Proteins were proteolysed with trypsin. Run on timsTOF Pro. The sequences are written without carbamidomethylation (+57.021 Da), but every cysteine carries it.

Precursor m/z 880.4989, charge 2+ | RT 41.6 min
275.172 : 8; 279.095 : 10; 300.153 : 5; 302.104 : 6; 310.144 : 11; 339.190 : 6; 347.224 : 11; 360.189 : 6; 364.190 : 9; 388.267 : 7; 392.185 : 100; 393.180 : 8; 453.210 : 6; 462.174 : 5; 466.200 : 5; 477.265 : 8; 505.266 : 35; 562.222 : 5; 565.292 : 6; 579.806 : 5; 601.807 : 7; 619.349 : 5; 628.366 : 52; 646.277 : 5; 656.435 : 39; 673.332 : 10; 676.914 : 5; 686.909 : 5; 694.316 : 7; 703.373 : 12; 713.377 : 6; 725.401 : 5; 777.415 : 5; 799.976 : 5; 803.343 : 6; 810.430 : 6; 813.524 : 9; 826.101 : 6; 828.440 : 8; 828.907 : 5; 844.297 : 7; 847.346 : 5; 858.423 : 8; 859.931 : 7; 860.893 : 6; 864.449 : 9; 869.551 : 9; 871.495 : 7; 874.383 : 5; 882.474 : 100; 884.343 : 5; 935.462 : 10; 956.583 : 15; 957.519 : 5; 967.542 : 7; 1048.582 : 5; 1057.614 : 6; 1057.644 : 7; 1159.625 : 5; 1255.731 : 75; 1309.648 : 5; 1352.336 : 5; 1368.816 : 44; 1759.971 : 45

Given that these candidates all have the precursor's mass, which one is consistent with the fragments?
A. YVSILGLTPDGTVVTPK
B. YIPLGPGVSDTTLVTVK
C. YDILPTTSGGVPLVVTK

C, that is, YDILPTTSGGVPLVVTK. b and y ions matched to peaks: 0 for A, 1 for B and 12 for C.

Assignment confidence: high
Marked peaks: y3 (347.224) | y6 (656.435) | y9 (869.551) | y10 (956.583) | y11 (1057.614) | y13 (1255.731) | y13^2 (628.366) | y14 (1368.816) | b2 (279.095) | b3 (392.185) | b4 (505.266) | b6 (703.373) | y13-H2O^2 (619.349) | a3 (364.190) | p-H2O^2 (871.495)